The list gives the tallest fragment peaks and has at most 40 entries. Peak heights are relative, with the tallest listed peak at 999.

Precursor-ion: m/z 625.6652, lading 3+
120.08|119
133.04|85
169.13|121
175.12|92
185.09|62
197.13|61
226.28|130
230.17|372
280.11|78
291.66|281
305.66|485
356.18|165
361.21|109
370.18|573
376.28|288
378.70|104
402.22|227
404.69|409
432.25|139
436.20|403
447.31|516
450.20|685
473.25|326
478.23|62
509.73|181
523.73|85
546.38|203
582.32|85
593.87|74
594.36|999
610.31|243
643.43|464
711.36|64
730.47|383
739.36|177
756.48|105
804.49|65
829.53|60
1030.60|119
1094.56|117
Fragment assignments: 120.08 (F immonium) | 133.04 (C(cam) immonium) | 169.13 (PV-CO internal) | 185.09 (SP internal) | 197.13 (PV internal) | 230.17 (whole tag) | 305.66 (b4(2+)) | 370.18 (b5(2+)) | 376.28 (y1) | 402.22 (b2) | 447.31 (y2) | 450.20 (b6(2+)) | 473.25 (b3) | 523.73 (b7(2+)) | 546.38 (y3) | 582.32 (a4) | 610.31 (b4) | 643.43 (y4) | 711.36 (a5) | 730.47 (y5) | 739.36 (b5) | 829.53 (y6)
Peptide call: [+229.1629]-GDAHEC[+57.0215]FVSPVAK[+229.1629] (confidence 0.99)
Mods: a TMT 6/10/11-plex tag on the N-terminus, carbamidomethylation on C6 and a TMT 6/10/11-plex tag on K13
Molecular formula: C77[13C]8H133N19[15N]2O24S
Monoisotopic mass: 1873.9762 Da
Mass error: -1.3 ppm
Backbone bonds with an ion: 11 of 12
Source protein: Monofunctional C1-tetrahydrofolate synthase, mitochondrial (MTHFD1L, Q6UB35)
Position in protein: 193-205
Protein's organism: Homo sapiens
Neutral mass: 1873.974 Da
Order not fixed by the main ion series: G1-D2

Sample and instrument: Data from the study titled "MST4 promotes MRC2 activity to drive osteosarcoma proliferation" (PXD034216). Material from Homo sapiens was analysed. Enzyme: trypsin. Acquired on Orbitrap Fusion with HCD.